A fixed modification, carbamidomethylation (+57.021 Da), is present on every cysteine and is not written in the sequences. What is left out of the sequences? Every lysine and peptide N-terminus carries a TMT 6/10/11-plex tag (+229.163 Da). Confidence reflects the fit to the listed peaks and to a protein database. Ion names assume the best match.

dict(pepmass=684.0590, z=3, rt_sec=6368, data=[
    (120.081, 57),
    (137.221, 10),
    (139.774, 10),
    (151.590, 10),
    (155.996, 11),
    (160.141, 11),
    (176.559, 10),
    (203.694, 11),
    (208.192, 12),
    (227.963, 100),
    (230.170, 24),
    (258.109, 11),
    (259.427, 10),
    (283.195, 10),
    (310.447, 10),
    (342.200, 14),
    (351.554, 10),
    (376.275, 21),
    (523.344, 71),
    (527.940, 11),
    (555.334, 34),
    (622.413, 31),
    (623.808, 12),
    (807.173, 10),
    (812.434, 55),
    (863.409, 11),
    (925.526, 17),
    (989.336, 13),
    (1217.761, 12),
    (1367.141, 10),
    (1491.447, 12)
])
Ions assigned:
120.08 → immonium F
230.17 → cleaved tag
258.11 → int. QE
376.28 → y(1)
523.34 → y(2)
555.33 → b(3)
622.41 → y(3)
812.43 → b(5)
925.53 → b(6)
Ranked matches:
#1 EPVQELFDQLVFK, secure, 99%
Elemental formula: C91[13C]8H154N18[15N]2O26
Explained intensity: 49%
Bond coverage: 6 of 12
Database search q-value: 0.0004
From protein: EG:8D8.1 protein (fs(1)N, O76904)
Position in protein: 1290-1302
Taxon: Drosophila melanogaster
Precursor neutral mass: 2049.155 Da

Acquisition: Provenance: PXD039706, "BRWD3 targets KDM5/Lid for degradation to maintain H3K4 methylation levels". Sample organism: Drosophila melanogaster. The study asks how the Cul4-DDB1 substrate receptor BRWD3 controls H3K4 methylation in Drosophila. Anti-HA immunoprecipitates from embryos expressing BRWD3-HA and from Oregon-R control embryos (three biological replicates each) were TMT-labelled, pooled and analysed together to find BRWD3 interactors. The sample: material: embryos; time: 18-24 h after egg laying; extract: anti-HA immunoprecipitation; mixed conditions: BRWD3-HA IP and Oregon-R control IP, 3 replicates each. Digested with trypsin. The fragmentation method was HCD, and the measurements were made on Orbitrap Fusion.